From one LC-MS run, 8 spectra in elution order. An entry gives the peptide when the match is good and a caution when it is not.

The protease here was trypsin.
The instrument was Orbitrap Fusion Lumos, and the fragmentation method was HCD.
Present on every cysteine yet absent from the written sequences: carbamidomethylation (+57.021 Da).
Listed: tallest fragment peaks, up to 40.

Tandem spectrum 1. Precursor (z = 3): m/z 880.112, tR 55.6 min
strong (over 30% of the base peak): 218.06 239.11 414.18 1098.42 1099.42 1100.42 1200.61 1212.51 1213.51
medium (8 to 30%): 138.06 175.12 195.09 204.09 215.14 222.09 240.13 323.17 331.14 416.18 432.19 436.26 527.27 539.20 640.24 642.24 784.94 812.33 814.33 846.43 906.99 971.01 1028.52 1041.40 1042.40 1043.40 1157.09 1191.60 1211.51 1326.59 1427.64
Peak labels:
* 175.12 = y1 +R
* 784.94 = y14++
* 971.01 = y17++ +ENE
* 1028.52 = y18++ +D
* 1157.09 = y21++ +GSL
* 1200.61 = y22++ +S
* 846.43 = y23+++ +H
* 239.11 = b2 +TH
* 414.18 = b8++
* 1191.60 = y22-H2O++
Proposed peptide: THSGSLDENEVAANVETRPELITR
Probability: 0.90
Also possible: none

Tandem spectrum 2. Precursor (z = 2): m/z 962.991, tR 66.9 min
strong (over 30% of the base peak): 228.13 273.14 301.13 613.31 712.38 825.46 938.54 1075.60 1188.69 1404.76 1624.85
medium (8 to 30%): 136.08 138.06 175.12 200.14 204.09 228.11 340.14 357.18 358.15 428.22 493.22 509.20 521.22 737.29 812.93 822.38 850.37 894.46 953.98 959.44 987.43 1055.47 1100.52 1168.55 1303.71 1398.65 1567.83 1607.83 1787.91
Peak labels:
* 175.12 = y1 +R
* 613.31 = y6
* 712.38 = y7 +V
* 825.46 = y8 +L
* 938.54 = y9 +L
* 1075.60 = y10 +H
* 1188.69 = y11 +L
* 1303.71 = y12 +D
* 1404.76 = y13 +T
* 1567.83 = y14 +Y
* 1624.85 = y15 +G
* 812.93 = y15++
* 1787.91 = y16 +Y
* 894.46 = y16++
* 301.13 = b2 +HY
* 358.15 = b3 +G
* 521.22 = b4 +Y
* 737.29 = b6 +TD
* 850.37 = b7 +L
* 987.43 = b8 +H
* 1100.52 = b9 +L
* 1607.83 = y15-NH3
* 340.14 = b3-H2O
* 273.14 = a2
* 493.22 = a4
* 822.38 = a7
* 959.44 = a8
* 953.98 = precursor-H2O++
* 136.08 = immonium Y
Proposed peptide: HYGYTDLHLLVGND[Dehydrated]GLR
Probability: 0.85
Also possible: none

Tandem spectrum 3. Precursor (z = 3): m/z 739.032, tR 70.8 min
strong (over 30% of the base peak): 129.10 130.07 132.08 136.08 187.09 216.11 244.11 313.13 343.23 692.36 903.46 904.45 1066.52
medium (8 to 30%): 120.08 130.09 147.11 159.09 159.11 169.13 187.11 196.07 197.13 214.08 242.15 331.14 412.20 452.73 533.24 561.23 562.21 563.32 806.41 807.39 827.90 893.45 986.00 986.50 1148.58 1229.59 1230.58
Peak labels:
* 147.11 = y1 +K
* 343.23 = y3 +PV
* 563.32 = y5 +GY
* 692.36 = y6 +E
* 807.39 = y7 +N[Deamidated]
* 904.45 = y8 +P
* 452.73 = y8++
* 893.45 = y15++
* 244.11 = b2 +GW
* 331.14 = b3 +S
* 1148.58 = b10
* 129.10 = y1-H2O
* 130.09 = y1-NH3
* 827.90 = y14-H2O++
* 313.13 = b3-H2O
* 412.20 = b4-H2O
* 216.11 = a2
* 159.11 = int(SV-CO)
* 169.13 = int(PV-CO)
* 187.11 = int(SV)
* 197.13 = int(PV)
* 242.15 = int(LQ)
* 562.21 = int(PN[Deamidated]EGY)
* 136.08 = immonium Y
* 159.09 = immonium W
Proposed peptide: GWSVLQADKYYPN[Deamidated]EGYPVK
Probability: 0.35
Also possible: GWSVLQ[Deamidated]ADKYYPNEGYPVK - 0.30; GWSVLQADKYYPNEGYPVK as its M+1 isotope - 0.25

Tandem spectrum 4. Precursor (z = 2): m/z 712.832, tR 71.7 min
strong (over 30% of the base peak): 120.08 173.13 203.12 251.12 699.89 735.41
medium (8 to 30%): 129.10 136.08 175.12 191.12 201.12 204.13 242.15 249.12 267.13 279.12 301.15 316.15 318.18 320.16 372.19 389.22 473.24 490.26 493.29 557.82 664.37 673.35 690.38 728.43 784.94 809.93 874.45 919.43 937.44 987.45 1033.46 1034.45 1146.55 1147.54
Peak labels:
* 204.13 = y2 +GK
* 318.18 = y3 +N
* 389.22 = y4 +A
* 490.26 = y5 +T
* 690.38 = y7 +SI
* 1033.46 = y10 +D[Dehydrated]DM
* 1146.55 = y11 +L
* 279.12 = b2 +FM
* 129.10 = y1-H2O
* 301.15 = y3-NH3
* 372.19 = y4-NH3
* 473.24 = y5-NH3
* 673.35 = y7-NH3
* 919.43 = y9-NH3
* 251.12 = a2
* 173.13 = int(SI-CO)
* 201.12 = int(SI)
* 120.08 = immonium F
Proposed peptide: FMLD[Dehydrated]DMSITANGK
Probability: 0.50
Also possible: FMLDD[Dehydrated]MSITANGK - 0.35
The fragments leave the site open.

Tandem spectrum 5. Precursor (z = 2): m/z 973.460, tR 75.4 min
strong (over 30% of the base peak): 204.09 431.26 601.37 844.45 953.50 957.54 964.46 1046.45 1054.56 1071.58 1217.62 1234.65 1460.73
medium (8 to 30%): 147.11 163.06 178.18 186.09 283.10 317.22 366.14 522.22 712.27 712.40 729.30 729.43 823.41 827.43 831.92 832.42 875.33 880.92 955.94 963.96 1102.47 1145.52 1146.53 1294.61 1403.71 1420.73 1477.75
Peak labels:
* 147.11 = y1 +K
* 317.22 = y3 +GI
* 431.26 = y4 +N
* 601.37 = y6 +GL
* 729.43 = y7 +Q
* 844.45 = y8 +D
* 957.54 = y9 +L
* 1071.58 = y10 +N
* 1234.65 = y11 +Y
* 1420.73 = y12 +W
* 1477.75 = y13 +G
* 823.41 = y15++ +GQ[Ammonia-loss]
* 880.92 = y16++ +D
* 186.09 = b2 +NA
* 712.27 = b7
* 875.33 = b8 +Y
* 1102.47 = b10 +NL
* 712.40 = y7-NH3
* 827.43 = y8-NH3
* 1054.56 = y10-NH3
* 1217.62 = y11-NH3
* 1460.73 = y13-NH3
* 283.10 = b3-H2O
* 964.46 = precursor-H2O++
Proposed peptide: NADGQ[Ammonia-loss]GWYNLDQGLNGIK
Probability: 0.65
Also possible: NADGQGWYN[Ammonia-loss]LDQGLNGIK - 0.05
The fragments leave the site open.

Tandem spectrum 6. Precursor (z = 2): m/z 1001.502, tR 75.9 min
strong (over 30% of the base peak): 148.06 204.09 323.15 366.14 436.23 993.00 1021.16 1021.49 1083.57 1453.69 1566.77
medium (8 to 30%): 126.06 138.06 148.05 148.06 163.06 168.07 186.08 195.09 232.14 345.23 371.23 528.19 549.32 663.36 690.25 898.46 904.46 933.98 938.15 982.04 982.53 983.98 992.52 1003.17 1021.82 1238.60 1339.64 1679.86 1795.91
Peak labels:
* 232.14 = y2 +GR
* 345.23 = y3 +L
* 1238.60 = y10
* 1339.64 = y11 +T
* 1453.69 = y12 +N
* 1566.77 = y13 +L
* 1679.86 = y14 +I
* 904.46 = y15++ +Q
* 195.09 = b2 +GH
* 323.15 = b3 +Q
* 436.23 = b4 +I
* 549.32 = b5 +L
* 663.36 = b6 +N
* 993.00 = precursor-NH3++
Proposed peptide: GHQILNTND[Dehydrated]AWYYVLGR
Probability: 0.80
Also possible: none

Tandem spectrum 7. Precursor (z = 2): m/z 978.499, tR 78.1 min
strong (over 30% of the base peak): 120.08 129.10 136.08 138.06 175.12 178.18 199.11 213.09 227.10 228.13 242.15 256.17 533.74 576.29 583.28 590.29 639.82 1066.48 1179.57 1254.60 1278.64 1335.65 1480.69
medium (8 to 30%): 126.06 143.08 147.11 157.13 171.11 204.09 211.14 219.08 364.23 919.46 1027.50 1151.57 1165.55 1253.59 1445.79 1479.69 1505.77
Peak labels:
* 211.14 = b2 +LP
* 1066.48 = b11
* 533.74 = b11++
* 1179.57 = b12 +L
* 590.29 = b12++
* 1278.64 = b13 +V
* 639.82 = b13++
* 1505.77 = b16 +VAG
* 1151.57 = a12
* 228.13 = int(VAG)
* 242.15 = int(AGL)
Proposed peptide: LPETGTHDSAGLVVAGLMST
Probability: 0.60
Also possible: none

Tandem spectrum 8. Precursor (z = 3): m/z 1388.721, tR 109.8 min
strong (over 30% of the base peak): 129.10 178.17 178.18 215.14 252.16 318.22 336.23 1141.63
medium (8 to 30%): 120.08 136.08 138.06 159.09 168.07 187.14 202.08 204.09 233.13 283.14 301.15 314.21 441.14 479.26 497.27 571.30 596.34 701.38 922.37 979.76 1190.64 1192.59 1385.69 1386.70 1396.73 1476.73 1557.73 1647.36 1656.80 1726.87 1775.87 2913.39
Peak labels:
* 701.38 = y6
* 1141.63 = y11
* 1385.69 = y13 +EN[Deamidated]
* 1557.73 = y15 +GD
* 1656.80 = y16 +V
* 1476.73 = y28++
* 215.14 = b2 +TL
* 314.21 = b3 +V
* 129.10 = y1-H2O
* 1775.87 = y17-H2O
* 497.27 = b5-H2O
* 596.34 = b6-H2O
* 187.14 = a2
* 283.14 = int(VNS-H2O)
* 301.15 = int(VNS)
* 1386.70 = y13 M+1
Proposed peptide: TLVNSVVAQEAVTQIVEVGTMVTHVGDEN[Deamidated]GQAAIAEEKPK as its M+1 isotope
Probability: 0.50
Also possible: TLVNSVVAQ[Deamidated]EAVTQIVEVGTMVTHVGDEN[Deamidated]GQAAIAEEKPK - 0.05
A deamidated peptide is hard to tell from a heavier isotope of the unmodified one.